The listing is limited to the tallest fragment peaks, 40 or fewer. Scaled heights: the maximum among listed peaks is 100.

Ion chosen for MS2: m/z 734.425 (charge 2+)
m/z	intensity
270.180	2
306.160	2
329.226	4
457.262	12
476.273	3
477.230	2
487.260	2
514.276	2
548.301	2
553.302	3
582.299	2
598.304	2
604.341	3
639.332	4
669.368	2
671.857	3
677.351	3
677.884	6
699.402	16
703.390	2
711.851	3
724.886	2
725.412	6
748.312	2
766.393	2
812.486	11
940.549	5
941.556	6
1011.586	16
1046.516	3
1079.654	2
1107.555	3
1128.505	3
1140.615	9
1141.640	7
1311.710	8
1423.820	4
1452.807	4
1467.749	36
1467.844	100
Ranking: {"LK(+86.04)EAQLPVIENK": 0.90}
Mods: hydroxyisobutyrylation on K2 | Intensity explained: 61% | Backbone bonds with an ion: 7 of 11 | Protein match: Plasminogen (Plg, P20918) | Residues: 718-729 | Taxon: Mus musculus
Annotated peaks: y6 = 699.402 | y7 = 812.486 | y8 = 940.549 | y9 = 1011.586 | y10 = 1140.615 | y11++ = 677.884 | b3 = 457.262 | b10++ = 604.341 | y11-NH3++ = 669.368 | b5-NH3 = 639.332 | p-H2O++ = 725.412 | p = 1467.844

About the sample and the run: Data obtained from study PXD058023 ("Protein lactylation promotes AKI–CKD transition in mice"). The sample comes from Mus musculus. The sample: material: kidney. Peptides were generated by digestion with trypsin. The data come from timsTOF Pro. Multiply charged fragments may be listed at their singly charged m/z, since the data were charge-deconvoluted.